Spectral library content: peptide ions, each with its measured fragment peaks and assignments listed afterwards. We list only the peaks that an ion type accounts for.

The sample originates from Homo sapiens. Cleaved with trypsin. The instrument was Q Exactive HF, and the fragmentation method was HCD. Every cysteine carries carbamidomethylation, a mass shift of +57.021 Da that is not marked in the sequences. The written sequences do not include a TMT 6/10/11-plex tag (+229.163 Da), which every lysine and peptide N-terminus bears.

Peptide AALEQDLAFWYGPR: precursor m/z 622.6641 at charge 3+
857.457   100 b6
485.328   88 b3
372.244   67 b2
614.371   61 b4
120.081   51 Imm-F
159.092   47 Imm-W
230.170   42 whole tag
825.404   40 y6
492.257   36 y4
896.441   36 y7
678.336   31 y5
312.166   25 y3-NH3
301.207   24 b1
329.193   22 y3
255.145   21 y2-NH3
475.230   16 y4-NH3
175.119   14 y1
244.093   14 int(QD)
457.333   11 a3
201.123   11 int(DL-CO)
344.249   11 a2
447.222   11 int(DLAF)
136.076   10 Imm-Y
586.377   10 a4
742.430   10 b5
334.155   9 int(FW)
306.160   9 int(FW-CO)
970.541   9 b7
272.172   9 y2
840.430   7 b6-NH3
158.093   7 y1-NH3
273.212   7 a1
1009.526   7 y8
1041.579   7 b8
155.082   6 int(GP)
661.309   6 y5-NH3
229.118   6 int(DL)
1124.551   5 y9
405.192   4 int(AFW)
300.155   4 int(DLA)
839.448   4 b6-H2O
714.434   3 a5
Probability correct: 99%

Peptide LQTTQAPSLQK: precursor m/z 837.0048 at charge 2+
230.170   100 whole tag
801.503   48 y5
376.276   36 y1
801.465   23 b5
343.254   22 b1
471.312   22 b2
872.499   18 b6
504.334   15 y2
315.259   15 a1
872.544   14 y6
673.409   13 b4
617.419   10 y3
443.317   8 a2
572.360   8 b3
773.472   7 a5
544.366   6 a3
1202.691   6 y9
783.455   5 b5-H2O
1101.646   5 y8
645.413   5 a4
655.397   5 b4-H2O
844.509   5 a6
1000.598   5 y7
1056.590   4 b8
1330.754   4 y10
1169.677   4 b9
704.451   3 y4
Probability correct: 99%

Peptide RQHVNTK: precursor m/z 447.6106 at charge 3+
110.072   100 Imm-H
230.170   87 whole tag
591.367   81 y3
497.303   77 b2-NH3
634.362   51 b3-NH3
376.276   46 y1
477.324   44 y2
317.685   36 b3-NH3++
326.198   30 b3++
386.272   20 b1
690.435   20 y4
432.754   19 b5++
574.341   18 y3-NH3
651.388   16 b3
514.330   12 b2
623.394   11 a3
441.935   11 prec-NH3+++
722.464   10 a4
424.240   9 b5-NH3++
469.280   9 y6-H2O++
257.669   9 b2++
375.732   8 b4++
209.140   8 int(HV-CO)
847.474   6 b5-NH3
193.639   6 b1++
864.499   6 b5
459.312   6 y2-H2O
573.356   5 y3-H2O
414.250   5 y5++
112.087   5 Imm-R-NH3
827.494   5 y5
733.432   5 b4-NH3
367.219   5 b4-NH3++
237.135   4 int(HV)
486.335   4 a2
266.125   4 int(QH)
750.457   4 b4
483.278   4 b6++
Probability correct: 99%

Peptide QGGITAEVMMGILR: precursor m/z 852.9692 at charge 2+
230.170   100 whole tag
175.119   43 y1
886.483   31 b7
358.228   21 b1
472.272   18 b3
330.234   17 a1
985.552   17 b8
585.357   13 b4
158.092   11 y1-NH3
686.403   11 b5
819.459   11 y7
557.361   11 a4
1116.593   8 b9
271.177   8 y2-NH3
757.441   8 b6
415.250   7 b2
948.502   7 y8
1347.714   7 y13
112.087   7 Imm-R-NH3
288.203   6 y2
1120.586   6 y10
320.109   5 int(MMG)
302.135   5 int(TAE)
444.277   4 a3
1019.537   4 y9
668.393   4 b5-H2O
458.309   4 y4
Probability correct: 99%

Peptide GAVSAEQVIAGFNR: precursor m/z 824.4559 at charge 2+
872.467   100 b7
358.228   78 b2
230.170   66 whole tag
744.408   56 b6
971.536   49 b8
615.366   45 b5
457.297   45 b3
175.119   45 y1
544.329   43 b4
330.233   40 a2
287.191   36 b1
1191.611   35 y11
272.135   27 y2-NH3
904.500   27 y8
120.081   26 Imm-F
429.302   21 a3
564.289   19 y5
1104.578   18 y10
1290.681   15 y12
493.251   14 y4
1084.621   14 b9
259.197   14 a1
158.093   13 y1-NH3
677.372   13 y6
844.472   12 a7
776.441   12 y7
1033.543   11 y9
258.109   11 int(EQ)
587.371   11 a5
177.102   9 int(GF-CO)
547.262   9 y5-NH3
240.098   9 int(EQ-H2O)
476.226   9 y4-NH3
1361.721   9 y13
716.414   8 a6
416.177   8 int(SAEQ)
526.319   7 b4-H2O
228.134   7 int(QV)
112.087   7 Imm-R-NH3
1212.677   6 b11
201.087   6 int(AE)
288.119   6 int(SAE)
1155.656   6 b10
329.145   6 int(AEQ)
815.943   5 prec-NH3++
289.162   5 y2
159.076   5 int(SA)
419.203   5 y3-NH3
516.334   5 a4
205.097   5 int(GF)
943.539   5 a8
854.458   4 b7-H2O
262.118   4 int(FN)
276.134   4 int(AGF)
357.176   4 int(EQV)
887.473   4 y8-NH3
1174.592   4 y11-NH3
242.150   4 int(IAG)
660.346   4 y6-NH3
436.230   4 y3
1056.627   4 a9
339.167   4 int(EQV-H2O)
Probability correct: 99%